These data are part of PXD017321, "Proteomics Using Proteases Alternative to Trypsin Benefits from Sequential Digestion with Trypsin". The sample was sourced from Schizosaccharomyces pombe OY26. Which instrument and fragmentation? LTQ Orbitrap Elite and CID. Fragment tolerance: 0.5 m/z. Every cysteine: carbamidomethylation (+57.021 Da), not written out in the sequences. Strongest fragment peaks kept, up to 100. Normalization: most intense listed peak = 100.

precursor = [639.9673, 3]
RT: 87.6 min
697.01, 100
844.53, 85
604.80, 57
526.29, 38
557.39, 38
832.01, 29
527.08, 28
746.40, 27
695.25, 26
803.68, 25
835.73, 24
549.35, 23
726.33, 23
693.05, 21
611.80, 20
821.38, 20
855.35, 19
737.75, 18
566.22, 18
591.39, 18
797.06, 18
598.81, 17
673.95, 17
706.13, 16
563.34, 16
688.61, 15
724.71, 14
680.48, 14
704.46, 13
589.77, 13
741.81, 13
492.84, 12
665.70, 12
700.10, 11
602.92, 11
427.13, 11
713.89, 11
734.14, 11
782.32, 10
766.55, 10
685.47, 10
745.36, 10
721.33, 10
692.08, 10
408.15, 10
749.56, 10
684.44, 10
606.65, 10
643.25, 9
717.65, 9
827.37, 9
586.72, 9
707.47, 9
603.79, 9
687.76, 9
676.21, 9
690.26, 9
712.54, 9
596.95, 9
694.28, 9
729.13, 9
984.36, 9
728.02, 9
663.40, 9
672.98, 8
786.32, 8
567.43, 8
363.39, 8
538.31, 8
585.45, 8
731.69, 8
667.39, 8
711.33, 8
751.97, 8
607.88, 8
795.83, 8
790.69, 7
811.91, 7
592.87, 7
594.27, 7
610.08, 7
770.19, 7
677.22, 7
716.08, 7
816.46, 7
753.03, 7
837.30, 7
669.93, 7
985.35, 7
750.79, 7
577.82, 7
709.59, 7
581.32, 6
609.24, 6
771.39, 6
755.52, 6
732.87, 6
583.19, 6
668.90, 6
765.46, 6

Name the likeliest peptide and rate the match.
DDPVVPVVIEECGTCTK
Reliability: confident, 99%

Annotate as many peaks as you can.
408.15 is y3 +CTK, 566.22 is y5 +GT, 726.33 is y6 +C, 855.35 is y7 +E, 984.36 is y8 +E, 492.84 is y8(2+), 549.35 is y9(2+) +I, 598.81 is y10(2+) +V, 697.01 is y12(2+) +PV, 746.40 is y13(2+) +V, 844.53 is y15(2+) +PV, 427.13 is b4, 526.29 is b5 +V, 821.38 is b8 +PVV, 596.95 is b11(2+) +IEE, 837.30 is y7-H2O, 985.35 is y8 M+1

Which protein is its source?
40 kDa peptidyl-prolyl cis-trans isomerase (wis2, Q11004), residues 153 to 169.